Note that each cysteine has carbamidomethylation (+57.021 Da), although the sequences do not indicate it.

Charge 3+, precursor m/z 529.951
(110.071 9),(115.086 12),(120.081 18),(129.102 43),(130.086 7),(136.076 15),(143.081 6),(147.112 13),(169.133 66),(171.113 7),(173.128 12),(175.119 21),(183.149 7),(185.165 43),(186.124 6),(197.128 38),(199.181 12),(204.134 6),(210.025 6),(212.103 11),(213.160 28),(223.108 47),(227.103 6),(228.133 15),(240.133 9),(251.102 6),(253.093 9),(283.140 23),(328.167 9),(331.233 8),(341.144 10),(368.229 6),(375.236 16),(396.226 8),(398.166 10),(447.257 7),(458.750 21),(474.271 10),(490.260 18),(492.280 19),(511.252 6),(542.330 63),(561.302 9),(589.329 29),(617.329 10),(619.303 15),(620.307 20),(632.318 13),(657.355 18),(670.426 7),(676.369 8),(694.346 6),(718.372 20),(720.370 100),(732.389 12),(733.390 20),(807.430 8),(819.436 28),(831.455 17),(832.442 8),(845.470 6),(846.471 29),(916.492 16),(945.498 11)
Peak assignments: -
Putative peptide: no confident match
Measured neutral mass: 1586.831 Da

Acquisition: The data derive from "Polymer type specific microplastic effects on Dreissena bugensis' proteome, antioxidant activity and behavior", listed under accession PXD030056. Taxon: Dreissena rostriformis bugensis. Recorded for this sample: material: digestive gland. Digestion enzyme: trypsin. Spectra from Q Exactive HF-X.